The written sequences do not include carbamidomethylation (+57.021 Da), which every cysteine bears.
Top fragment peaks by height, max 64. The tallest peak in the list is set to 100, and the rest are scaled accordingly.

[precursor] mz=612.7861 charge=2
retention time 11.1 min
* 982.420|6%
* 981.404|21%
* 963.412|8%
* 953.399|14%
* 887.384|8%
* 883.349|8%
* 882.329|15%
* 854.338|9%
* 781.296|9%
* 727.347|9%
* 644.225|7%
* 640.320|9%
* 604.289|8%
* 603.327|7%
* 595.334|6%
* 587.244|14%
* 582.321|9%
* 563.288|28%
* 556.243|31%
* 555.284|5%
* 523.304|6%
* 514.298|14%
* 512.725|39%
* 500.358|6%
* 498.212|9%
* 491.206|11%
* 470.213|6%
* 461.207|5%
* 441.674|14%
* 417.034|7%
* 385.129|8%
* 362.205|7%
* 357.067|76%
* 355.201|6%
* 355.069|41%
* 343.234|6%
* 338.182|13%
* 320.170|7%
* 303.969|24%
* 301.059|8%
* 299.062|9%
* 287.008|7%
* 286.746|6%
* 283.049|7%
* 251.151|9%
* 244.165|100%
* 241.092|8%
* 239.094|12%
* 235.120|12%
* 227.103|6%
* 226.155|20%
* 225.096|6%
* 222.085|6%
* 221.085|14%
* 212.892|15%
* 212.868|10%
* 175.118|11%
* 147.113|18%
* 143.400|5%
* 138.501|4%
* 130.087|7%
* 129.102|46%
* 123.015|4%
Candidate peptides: {"LSHCSHCVPK": 0.99}
Molecular formula: C50H81N17O15S2 | Precursor mass error: +3.0 ppm | Matched intensity: 45% | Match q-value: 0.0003 | Protein match: DDB1- and CUL4-associated factor 16 (DCAF16, Q9NXF7) | Residues: 97-106 | Species: Homo sapiens | Neutral mass: 1223.558 Da
Peak assignments:
* 982.420|6% ?
* 981.404|21% b8
* 963.412|8% ?
* 953.399|14% ?
* 887.384|8% y7
* 883.349|8% ?
* 882.329|15% b7
* 854.338|9% a7
* 781.296|9% ?
* 727.347|9% y6
* 644.225|7% ?
* 640.320|9% y5
* 604.289|8% ?
* 603.327|7% ?
* 595.334|6% ?
* 587.244|14% ?
* 582.321|9% ?
* 563.288|28% ?
* 556.243|31% y9(2+)
* 555.284|5% ?
* 523.304|6% ?
* 514.298|14% ?
* 512.725|39% y8(2+)
* 500.358|6% ?
* 498.212|9% b4
* 491.206|11% b8(2+)
* 470.213|6% ?
* 461.207|5% ?
* 441.674|14% b7(2+)
* 417.034|7% ?
* 385.129|8% SHC internal
* 362.205|7% ?
* 357.067|76% ?
* 355.201|6% ?
* 355.069|41% ?
* 343.234|6% y3
* 338.182|13% b3
* 320.170|7% b3-H2O
* 303.969|24% ?
* 301.059|8% ?
* 299.062|9% ?
* 287.008|7% ?
* 286.746|6% ?
* 283.049|7% ?
* 251.151|9% ?
* 244.165|100% y2
* 241.092|8% ?
* 239.094|12% ?
* 235.120|12% ?
* 227.103|6% ?
* 226.155|20% y2-H2O
* 225.096|6% ?
* 222.085|6% ?
* 221.085|14% ?
* 212.892|15% ?
* 212.868|10% ?
* 175.118|11% ?
* 147.113|18% y1
* 143.400|5% ?
* 138.501|4% ?
* 130.087|7% y1-NH3
* 129.102|46% y1-H2O
* 123.015|4% ?

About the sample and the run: Species sampled: Homo sapiens. Proteins were cut into peptides with trypsin. MS2 spectra: HCD, acquired on Q Exactive HF.